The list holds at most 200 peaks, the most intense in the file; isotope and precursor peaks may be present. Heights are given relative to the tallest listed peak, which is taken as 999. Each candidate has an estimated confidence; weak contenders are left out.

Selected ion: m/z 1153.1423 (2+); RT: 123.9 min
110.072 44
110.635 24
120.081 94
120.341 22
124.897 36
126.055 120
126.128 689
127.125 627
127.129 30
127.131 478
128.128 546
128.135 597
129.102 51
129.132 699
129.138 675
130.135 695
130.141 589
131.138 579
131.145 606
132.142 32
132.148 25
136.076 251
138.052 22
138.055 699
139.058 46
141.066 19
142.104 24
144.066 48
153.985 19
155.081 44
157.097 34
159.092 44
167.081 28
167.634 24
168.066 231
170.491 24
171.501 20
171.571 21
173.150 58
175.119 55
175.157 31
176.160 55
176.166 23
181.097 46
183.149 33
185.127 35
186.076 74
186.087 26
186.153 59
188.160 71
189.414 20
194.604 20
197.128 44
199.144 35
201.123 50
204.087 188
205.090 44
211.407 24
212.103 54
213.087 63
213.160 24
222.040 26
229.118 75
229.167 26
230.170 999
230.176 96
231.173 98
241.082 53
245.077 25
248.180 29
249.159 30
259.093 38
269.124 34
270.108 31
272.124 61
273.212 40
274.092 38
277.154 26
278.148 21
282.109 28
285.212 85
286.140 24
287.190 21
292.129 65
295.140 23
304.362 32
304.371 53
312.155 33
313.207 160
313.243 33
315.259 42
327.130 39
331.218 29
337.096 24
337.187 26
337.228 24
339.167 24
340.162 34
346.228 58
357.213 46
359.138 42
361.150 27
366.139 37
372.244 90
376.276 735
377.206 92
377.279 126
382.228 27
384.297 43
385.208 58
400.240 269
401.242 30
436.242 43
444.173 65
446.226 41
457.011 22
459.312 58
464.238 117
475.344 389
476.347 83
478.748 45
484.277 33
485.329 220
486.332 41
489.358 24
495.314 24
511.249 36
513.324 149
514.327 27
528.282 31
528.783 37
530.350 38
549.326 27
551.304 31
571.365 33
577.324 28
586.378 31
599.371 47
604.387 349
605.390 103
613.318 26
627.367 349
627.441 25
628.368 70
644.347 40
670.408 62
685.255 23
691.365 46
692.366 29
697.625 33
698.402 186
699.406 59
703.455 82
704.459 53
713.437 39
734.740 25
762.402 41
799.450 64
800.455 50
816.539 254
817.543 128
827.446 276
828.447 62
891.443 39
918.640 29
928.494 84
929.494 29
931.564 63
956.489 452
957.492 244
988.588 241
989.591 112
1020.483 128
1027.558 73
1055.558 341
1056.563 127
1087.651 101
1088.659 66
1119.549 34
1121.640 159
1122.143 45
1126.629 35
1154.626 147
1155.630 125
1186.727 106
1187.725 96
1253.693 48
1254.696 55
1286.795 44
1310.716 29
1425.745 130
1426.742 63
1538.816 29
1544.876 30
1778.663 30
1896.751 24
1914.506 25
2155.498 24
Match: [+229.1629]-M[+15.9949]SINAEEVVVGDLVEVK[+229.1629]
Probability: 99%
Chemical formula: C95[13C]8H175N21[15N]2O33S
Calculated mass: 2304.2652 Da
Bond coverage: 16 of 16
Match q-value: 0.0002
From protein: Sodium/potassium-transporting ATPase subunit alpha-1 (ATP1A1, P05023)
Organism: Homo sapiens
Observed mass: 2304.270 Da
Labelled peaks:
* 126.128 = reporter
* 127.125 = reporter
* 127.129 = reporter
* 127.131 = reporter
* 128.128 = reporter
* 128.135 = reporter
* 129.132 = reporter
* 129.138 = reporter
* 130.135 = reporter
* 130.141 = reporter
* 131.138 = reporter
* 131.145 = reporter
* 132.142 = reporter+i
* 132.148 = reporter+i
* 230.170 = whole tag
* 231.173 = whole tag+i
* 272.124 = internal VGD
* 286.140 = internal GDL
* 376.276 = y1
* 377.206 = b1
* 377.279 = y1+i
* 385.208 = internal VGDL
* 400.240 = b2-CH4SO
* 401.242 = b2-CH4SO+i
* 436.242 = a2
* 444.173 = internal NAEE
* 446.226 = b2-H2O
* 464.238 = b2
* 475.344 = y2
* 476.347 = y2+i
* 513.324 = b3-CH4SO
* 514.327 = b3-CH4SO+i
* 549.326 = a3
* 577.324 = b3
* 586.378 = y3-H2O
* 604.387 = y3
* 605.390 = y3+i
* 627.367 = b4-CH4SO
* 628.368 = b4-CH4SO+i
* 691.365 = b4
* 692.366 = b4+i
* 698.402 = b5-CH4SO
* 699.406 = b5-CH4SO+i
* 703.455 = y4
* 704.459 = y4+i
* 762.402 = b5
* 799.450 = y13-NH3^2
* 816.539 = y5
* 817.543 = y5+i
* 827.446 = b6-CH4SO
* 828.447 = b6-CH4SO+i
* 891.443 = b6
* 931.564 = y6
* 956.489 = b7-CH4SO
* 957.492 = b7-CH4SO+i
* 988.588 = y7
* 989.591 = y7+i
* 1020.483 = b7
* 1055.558 = b8-CH4SO
* 1056.563 = b8-CH4SO+i
* 1087.651 = y8
* 1088.659 = y8+i
* 1119.549 = b8
* 1154.626 = b9-CH4SO
* 1155.630 = b9-CH4SO+i
* 1186.727 = y9
* 1187.725 = y9+i
* 1253.693 = b10-CH4SO
* 1254.696 = b10-CH4SO+i
* 1310.716 = b11-CH4SO
* 1425.745 = b12-CH4SO
* 1426.742 = b12-CH4SO+i
* 1538.816 = b13-CH4SO

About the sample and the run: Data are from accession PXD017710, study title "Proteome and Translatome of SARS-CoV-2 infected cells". The sample derives from Homo sapiens. Recorded for this sample: run type: fraction series; material: cells; fraction: 3. Digestion was done with trypsin. Measured on Q Exactive HF (HCD).